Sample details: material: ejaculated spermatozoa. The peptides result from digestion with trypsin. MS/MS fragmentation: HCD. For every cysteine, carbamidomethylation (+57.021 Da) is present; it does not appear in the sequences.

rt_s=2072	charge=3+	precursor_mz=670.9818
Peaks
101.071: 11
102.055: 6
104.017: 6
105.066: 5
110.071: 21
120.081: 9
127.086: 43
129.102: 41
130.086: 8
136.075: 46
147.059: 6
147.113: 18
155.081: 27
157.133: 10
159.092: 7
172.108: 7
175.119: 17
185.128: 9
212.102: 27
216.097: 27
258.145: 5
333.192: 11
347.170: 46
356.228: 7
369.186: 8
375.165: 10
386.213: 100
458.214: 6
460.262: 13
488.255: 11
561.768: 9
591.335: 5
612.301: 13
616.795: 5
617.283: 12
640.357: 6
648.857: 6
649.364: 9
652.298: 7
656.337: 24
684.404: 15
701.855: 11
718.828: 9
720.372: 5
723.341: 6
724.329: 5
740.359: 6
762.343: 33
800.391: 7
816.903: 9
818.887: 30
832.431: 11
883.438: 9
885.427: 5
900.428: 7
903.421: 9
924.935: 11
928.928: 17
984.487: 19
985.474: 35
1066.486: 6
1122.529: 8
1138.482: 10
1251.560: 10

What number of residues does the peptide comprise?
19 amino acid residues.

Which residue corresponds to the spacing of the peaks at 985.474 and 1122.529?
Here the gap is 137.055, a match for histidine (H) with its residue mass of 137.059.

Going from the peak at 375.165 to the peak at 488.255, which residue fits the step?
The gap amounts to 113.090; the matching residue is leucine or isoleucine (L/I) at residue mass 113.084.

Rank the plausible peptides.
1. GPGYLSADQHGQEGLDPNR (confidence 0.99)

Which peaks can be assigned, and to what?
386.213: y3 | 347.170: a4 | 136.075: imm. Y | 127.086: a2 | 985.474: y9 | 762.343: y14++ | 818.887: y15++ | 155.081: b2 | 212.102: b3 | 110.071: imm. H | 928.928: y17++ | 175.119: y1 | 617.283: y11-NH3++ | 488.255: b5 | 101.071: imm. Q | 375.165: b4 | 718.828: y13++ | 561.768: y10++ | 1122.529: y10 | 369.186: y3-NH3 | 900.428: y16++ | 800.391: y7 | 102.055: imm. E | 616.795: y11-H2O++

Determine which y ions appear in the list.
y1, y3, y7, y9, y10, y13, y14, y15, y16 and y17.

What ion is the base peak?
Peak m/z 386.213 -> y3: the last 3 residues (PNR), charge 1+.